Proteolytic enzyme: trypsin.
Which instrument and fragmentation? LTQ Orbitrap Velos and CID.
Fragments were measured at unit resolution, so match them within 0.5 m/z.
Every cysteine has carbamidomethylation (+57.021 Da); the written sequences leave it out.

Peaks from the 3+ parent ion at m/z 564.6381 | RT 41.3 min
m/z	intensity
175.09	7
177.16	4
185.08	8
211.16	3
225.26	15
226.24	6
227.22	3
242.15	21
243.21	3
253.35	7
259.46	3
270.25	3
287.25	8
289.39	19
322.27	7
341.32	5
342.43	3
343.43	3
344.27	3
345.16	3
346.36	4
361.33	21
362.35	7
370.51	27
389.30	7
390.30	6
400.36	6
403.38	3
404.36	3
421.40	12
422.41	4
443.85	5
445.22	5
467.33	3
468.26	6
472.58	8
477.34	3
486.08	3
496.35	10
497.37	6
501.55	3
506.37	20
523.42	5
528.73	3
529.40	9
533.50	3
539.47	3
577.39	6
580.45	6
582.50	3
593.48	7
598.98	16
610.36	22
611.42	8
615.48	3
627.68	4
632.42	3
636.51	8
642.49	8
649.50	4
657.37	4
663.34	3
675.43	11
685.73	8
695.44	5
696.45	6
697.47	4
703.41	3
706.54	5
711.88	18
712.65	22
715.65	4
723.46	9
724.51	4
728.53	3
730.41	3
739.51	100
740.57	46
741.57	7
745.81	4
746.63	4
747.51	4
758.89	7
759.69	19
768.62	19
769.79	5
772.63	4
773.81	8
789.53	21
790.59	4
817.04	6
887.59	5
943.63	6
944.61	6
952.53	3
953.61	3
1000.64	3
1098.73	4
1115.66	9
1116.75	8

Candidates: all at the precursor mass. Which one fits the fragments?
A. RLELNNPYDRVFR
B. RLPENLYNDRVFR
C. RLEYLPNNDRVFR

Answer: B, RLPENLYNDRVFR.

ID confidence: almost certain, 99%
Ions assigned: {"175.09": "y1+", "270.25": "b2+", "289.39": "y4++", "322.27": "y2+", "421.40": "y3+", "422.41": "y3+ isotope", "496.35": "b4+", "577.39": "y4+", "598.98": "y9++", "610.36": "b5+", "611.42": "b5+ isotope", "636.51": "b10++", "675.43": "y5-NH3+", "711.88": "y11++", "723.46": "b6+", "724.51": "b6+ isotope", "759.69": "b12++ or y12-H2O++", "768.62": "y12++", "1000.64": "b8+", "1115.66": "b9+"}